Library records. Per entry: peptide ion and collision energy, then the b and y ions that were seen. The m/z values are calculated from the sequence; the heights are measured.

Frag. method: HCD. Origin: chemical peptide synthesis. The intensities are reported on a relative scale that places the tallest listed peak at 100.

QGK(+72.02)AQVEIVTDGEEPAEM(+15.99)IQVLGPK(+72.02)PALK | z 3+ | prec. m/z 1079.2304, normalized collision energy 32
1995.047 (int. 1) y18
1853.876 (int. 1) b17
1724.834 (int. 1) b16
1679.940 (int. 4) y15
1582.887 (int. 2) y14
1556.744 (int. 7) b14
1511.850 (int. 3) y13
1427.701 (int. 3) b13
1382.808 (int. 9) y12
1298.659 (int. 4) b12
1241.637 (int. 7) b11
1235.772 (int. 7) y11
1227.607 (int. 1) b22^2
1171.065 (int. 1) b21^2
1155.599 (int. 1) y21^2
1126.610 (int. 6) b10
1122.688 (int. 23) y10
1121.531 (int. 1) b20^2
1025.563 (int. 24) b9
994.630 (int. 21) y9
926.494 (int. 34) b8
895.561 (int. 40) y8
862.921 (int. 1) b16^2
840.474 (int. 28) y15^2
813.410 (int. 15) b7
782.477 (int. 100) y7
756.429 (int. 1) y13^2
725.456 (int. 32) y6
684.367 (int. 16) b6
649.833 (int. 2) b12^2
585.299 (int. 11) b5
563.809 (int. 1) b10^2
463.751 (int. 2) b8^2
457.241 (int. 9) b4
428.287 (int. 69) y4
391.742 (int. 2) y7^2
386.203 (int. 8) b3
363.231 (int. 5) y6^2
331.234 (int. 1) y3
260.197 (int. 11) y2
186.087 (int. 1) b2
147.113 (int. 16) y1

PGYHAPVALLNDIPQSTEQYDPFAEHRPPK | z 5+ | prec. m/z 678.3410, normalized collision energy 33
1801.850 (int. 2) y15
1484.728 (int. 6) y12
1361.721 (int. 6) b13
1356.670 (int. 10) y11
1248.637 (int. 25) b12
1193.606 (int. 15) y10
1133.610 (int. 2) b11
1078.579 (int. 99) y9
1019.567 (int. 18) b10
1013.984 (int. 74) y17^2
981.526 (int. 7) y8
965.458 (int. 19) y16^2
906.483 (int. 100) b9
901.429 (int. 51) y15^2
857.913 (int. 16) y14^2
834.458 (int. 23) y7
807.389 (int. 18) y13^2
793.399 (int. 84) b8
763.421 (int. 15) y6
742.868 (int. 14) y12^2
722.362 (int. 26) b7
681.364 (int. 3) b13^2
678.838 (int. 16) y11^2
676.325 (int. 50) y17^3
634.378 (int. 30) y5
624.822 (int. 88) b12^2
623.294 (int. 2) b6
597.307 (int. 8) y10^2
567.309 (int. 12) b11^2
539.793 (int. 74) y9^2
526.241 (int. 49) b5
510.287 (int. 15) b10^2
497.319 (int. 13) y4
491.267 (int. 5) y8^2
455.204 (int. 10) b4
453.745 (int. 51) b9^2
417.733 (int. 5) y7^2
397.203 (int. 40) b8^2
382.214 (int. 3) y6^2
361.685 (int. 13) b7^2
341.218 (int. 39) y3
318.145 (int. 1) b3
317.693 (int. 4) y5^2
312.150 (int. 3) b6^2
263.624 (int. 4) b5^2
244.166 (int. 7) y2
155.081 (int. 2) b2
147.113 (int. 9) y1

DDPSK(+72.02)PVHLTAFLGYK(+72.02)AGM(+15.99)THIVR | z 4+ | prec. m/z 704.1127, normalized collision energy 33
1320.673 (int. 41) y11
1263.651 (int. 13) y10
1100.588 (int. 60) y9
1100.091 (int. 9) y19^2
1051.564 (int. 7) y18^2
900.472 (int. 100) y8
876.959 (int. 18) y15^2
861.797 (int. 7) y22^3
829.446 (int. 81) y21^3
829.435 (int. 81) y7
826.435 (int. 7) y14^2
800.435 (int. 11) y20^3
790.916 (int. 17) y13^2
772.413 (int. 9) y6
733.730 (int. 12) y19^3
717.382 (int. 31) y12^2
668.356 (int. 10) y17^3
662.339 (int. 31) b17^3
660.840 (int. 50) y11^2
632.329 (int. 16) y10^2
625.378 (int. 24) y5
551.292 (int. 19) y14^3
550.798 (int. 31) y9^2
524.330 (int. 22) y4
450.740 (int. 36) y8^2
415.221 (int. 15) y7^2
387.271 (int. 17) y3
277.150 (int. 8) y7^3
274.187 (int. 32) y2
262.669 (int. 6) y4^2
258.143 (int. 10) y6^3
231.061 (int. 43) b2
175.119 (int. 61) y1